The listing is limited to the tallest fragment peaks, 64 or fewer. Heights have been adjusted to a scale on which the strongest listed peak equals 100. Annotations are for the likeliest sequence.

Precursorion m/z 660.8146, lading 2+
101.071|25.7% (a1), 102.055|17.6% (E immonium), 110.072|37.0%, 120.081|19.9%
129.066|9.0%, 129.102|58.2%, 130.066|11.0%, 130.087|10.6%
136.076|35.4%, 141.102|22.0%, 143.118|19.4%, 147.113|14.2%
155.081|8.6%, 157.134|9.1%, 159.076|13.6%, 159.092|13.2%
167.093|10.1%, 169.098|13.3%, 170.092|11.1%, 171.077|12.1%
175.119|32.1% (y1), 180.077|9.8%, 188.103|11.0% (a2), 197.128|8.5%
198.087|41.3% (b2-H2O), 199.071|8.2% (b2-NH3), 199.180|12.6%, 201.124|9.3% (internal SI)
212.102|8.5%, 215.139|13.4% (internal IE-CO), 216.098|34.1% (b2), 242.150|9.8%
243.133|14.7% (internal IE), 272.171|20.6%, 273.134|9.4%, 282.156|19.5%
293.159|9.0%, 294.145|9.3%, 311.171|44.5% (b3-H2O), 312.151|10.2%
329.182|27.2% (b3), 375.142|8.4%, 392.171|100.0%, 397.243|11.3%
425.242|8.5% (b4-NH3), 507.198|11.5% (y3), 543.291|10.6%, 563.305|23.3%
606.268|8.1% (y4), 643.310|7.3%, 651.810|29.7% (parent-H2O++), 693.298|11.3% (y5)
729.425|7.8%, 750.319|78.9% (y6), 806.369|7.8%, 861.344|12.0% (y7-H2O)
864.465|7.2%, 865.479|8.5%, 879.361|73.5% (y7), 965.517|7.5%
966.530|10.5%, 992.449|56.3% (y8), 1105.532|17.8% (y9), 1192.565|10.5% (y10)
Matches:
- QSIIEGSVD(cam)C(cam)R (prob. 0.35)
- another sequence or form (prob. 0.65)
Measured neutral mass: 1319.615 Da

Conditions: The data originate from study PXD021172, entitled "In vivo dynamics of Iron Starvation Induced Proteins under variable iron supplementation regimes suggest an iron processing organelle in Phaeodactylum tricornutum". The sample was taken from Phaeodactylum tricornutum. Sample conditions: material: cells. Protein cleavage by trypsin. Mass spectrometer: Q Exactive Plus.